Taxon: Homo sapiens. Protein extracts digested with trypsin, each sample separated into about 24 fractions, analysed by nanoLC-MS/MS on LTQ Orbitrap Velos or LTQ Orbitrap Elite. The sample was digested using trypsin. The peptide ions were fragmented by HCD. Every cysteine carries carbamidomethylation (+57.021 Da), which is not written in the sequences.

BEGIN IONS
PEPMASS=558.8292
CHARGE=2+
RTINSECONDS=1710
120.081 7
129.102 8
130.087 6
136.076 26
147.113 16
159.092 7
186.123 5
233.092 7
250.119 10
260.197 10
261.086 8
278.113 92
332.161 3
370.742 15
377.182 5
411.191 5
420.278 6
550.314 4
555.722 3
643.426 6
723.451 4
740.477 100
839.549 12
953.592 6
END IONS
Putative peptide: YNVPLNRLK
Probability: 99%
Formula: C51H85N15O13 | Calculated mass: 1115.6451 Da | Explained intensity: 90% | Backbone bonds with an ion: 6 of 8 | Protein match: LIM domain and actin-binding protein 1 (LIMA1, Q9UHB6) | Position in protein: 190-198 | Taxon: Homo sapiens
Peak annotations:
- 129.102: y1-H2O
- 130.087: y1-NH3
- 136.076: Y immonium
- 147.113: y1
- 250.119: a2
- 260.197: y2
- 261.086: b2-NH3
- 278.113: b2
- 370.742: y6^2
- 377.182: b3
- 420.278: y7^2
- 550.314: parent-NH3^2
- 643.426: y5
- 723.451: y6-NH3
- 740.477: y6
- 839.549: y7
- 953.592: y8